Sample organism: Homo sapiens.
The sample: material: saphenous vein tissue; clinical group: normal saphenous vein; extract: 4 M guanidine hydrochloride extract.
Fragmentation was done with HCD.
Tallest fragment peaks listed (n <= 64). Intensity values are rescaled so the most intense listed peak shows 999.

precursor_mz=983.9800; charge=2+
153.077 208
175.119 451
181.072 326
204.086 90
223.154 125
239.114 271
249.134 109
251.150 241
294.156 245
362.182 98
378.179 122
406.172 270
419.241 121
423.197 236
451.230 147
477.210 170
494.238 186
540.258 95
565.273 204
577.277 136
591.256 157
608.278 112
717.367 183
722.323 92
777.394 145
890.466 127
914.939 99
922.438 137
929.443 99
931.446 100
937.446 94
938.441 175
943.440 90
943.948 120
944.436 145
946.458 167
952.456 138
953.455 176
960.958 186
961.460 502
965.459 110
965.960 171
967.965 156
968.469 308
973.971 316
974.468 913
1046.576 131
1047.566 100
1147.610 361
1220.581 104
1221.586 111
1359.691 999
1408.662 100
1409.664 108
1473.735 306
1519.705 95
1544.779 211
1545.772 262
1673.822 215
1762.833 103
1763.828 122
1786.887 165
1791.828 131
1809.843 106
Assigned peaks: 153.077 = a1; 175.119 = y1; 181.072 = b1; 294.156 = b2; 423.197 = b3; 494.238 = b4; 577.277 = y4; 591.256 = b5-NH3; 608.278 = b5; 777.394 = y6; 890.466 = y7; 1046.576 = y9; 1147.610 = y10; 1359.691 = y12; 1473.735 = y13; 1544.779 = y14; 1545.772 = y14 M+1; 1673.822 = y15; 1786.887 = y16
Sequence: (carb)-HLEANPDTGVLTVSWER
Match confidence: confident
Monoisotopic mass: 1965.9545 Da
Precursor error: -4.6 ppm
Share of listed intensity explained: 40%
Cleavages seen: 11 of 16
Protein match: Fibronectin (FN1, P02751)
Protein positions: 1181-1197